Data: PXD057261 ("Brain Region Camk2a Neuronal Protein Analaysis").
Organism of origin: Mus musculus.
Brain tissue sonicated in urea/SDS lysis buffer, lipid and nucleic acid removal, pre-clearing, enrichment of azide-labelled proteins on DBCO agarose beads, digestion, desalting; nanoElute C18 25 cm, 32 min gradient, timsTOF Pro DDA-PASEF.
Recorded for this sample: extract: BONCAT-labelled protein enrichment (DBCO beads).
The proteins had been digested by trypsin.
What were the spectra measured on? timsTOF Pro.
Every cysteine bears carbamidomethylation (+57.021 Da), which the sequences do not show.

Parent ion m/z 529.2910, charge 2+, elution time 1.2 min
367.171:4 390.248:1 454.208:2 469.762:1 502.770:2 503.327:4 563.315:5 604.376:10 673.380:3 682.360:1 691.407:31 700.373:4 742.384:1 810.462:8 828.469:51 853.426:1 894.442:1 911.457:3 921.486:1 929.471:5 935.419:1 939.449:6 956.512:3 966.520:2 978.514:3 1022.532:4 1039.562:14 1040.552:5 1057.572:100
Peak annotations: 390.248 is y3, 503.327 is y4, 604.376 is y5, 691.407 is y6, 828.469 is y7, 956.512 is y8, 367.171 is b3, 454.208 is b4, 911.457 is b8, 810.462 is y7-18, 469.762 is y8-18^2+, 894.442 is b8-17, 1057.572 is p
Best candidate: TQHSTLSRK (0.99)
Modifications: none
Chemical formula: C43H76N16O15
Theoretical neutral mass: 1056.5676 Da
Backbone bonds with an ion: 7 of 8
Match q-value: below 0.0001
Observed mass: 1056.567 Da